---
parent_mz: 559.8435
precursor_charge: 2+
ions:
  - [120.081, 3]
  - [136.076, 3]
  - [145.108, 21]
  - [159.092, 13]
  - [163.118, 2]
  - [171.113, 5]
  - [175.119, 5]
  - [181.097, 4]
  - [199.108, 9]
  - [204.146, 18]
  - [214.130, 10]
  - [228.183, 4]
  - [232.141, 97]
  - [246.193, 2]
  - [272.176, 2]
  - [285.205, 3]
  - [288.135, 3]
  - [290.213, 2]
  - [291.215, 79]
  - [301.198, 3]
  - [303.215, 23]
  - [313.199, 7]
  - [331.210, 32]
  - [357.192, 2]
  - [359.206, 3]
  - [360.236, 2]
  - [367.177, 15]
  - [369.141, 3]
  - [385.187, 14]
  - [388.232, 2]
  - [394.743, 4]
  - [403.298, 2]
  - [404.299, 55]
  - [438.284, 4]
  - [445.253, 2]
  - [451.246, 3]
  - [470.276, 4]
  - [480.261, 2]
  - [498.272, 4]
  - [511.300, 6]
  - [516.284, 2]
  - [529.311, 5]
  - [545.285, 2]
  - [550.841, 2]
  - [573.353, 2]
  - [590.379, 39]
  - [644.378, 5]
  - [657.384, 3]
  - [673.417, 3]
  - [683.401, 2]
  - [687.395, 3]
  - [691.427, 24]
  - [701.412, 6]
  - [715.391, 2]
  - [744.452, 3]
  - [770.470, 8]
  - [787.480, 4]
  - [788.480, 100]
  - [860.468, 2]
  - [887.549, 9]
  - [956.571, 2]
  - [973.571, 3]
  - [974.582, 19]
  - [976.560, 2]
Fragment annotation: intact tag 145.108, immonium W 159.092, internal PT-CO 171.113, internal PT-H2O 181.097, internal PT 199.108, a1 204.146, b1 232.141, internal TW 288.135, y1 291.215, a2 303.215, b2-H2O 313.199, b2 331.210, internal PTW-H2O 367.177, internal PTW 385.187, y5²⁺ 394.743, y2 404.299, internal PTWL 498.272, b4-H2O 511.300, b4 529.311, parent-H2O²⁺ 550.841, y3-NH3 573.353, y3 590.379, y4-H2O 673.417, a5 687.395, y4 691.427, b5 715.391, y5-H2O 770.470, y5 788.480, y6 887.549
Proposed peptides: {"[+144.1021]-SVPTWLK[+144.1021]": "near certain, 99%"}
Mods: an iTRAQ 4-plex tag on the N-terminus and an iTRAQ 4-plex tag on K7
Precursor mass error: -1.3 ppm
Backbone bonds with an ion: 6 of 6
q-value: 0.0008
From protein: Small ribosomal subunit protein uS15 (Rps13, P62301)
Protein positions: 21-27

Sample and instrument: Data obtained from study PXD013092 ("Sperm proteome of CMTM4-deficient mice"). The sample comes from Mus musculus. Recorded for this sample: material: sperm; itraq mix: Cmtm4 knockout and wild type. Protease: trypsin. Recorded on Q Exactive.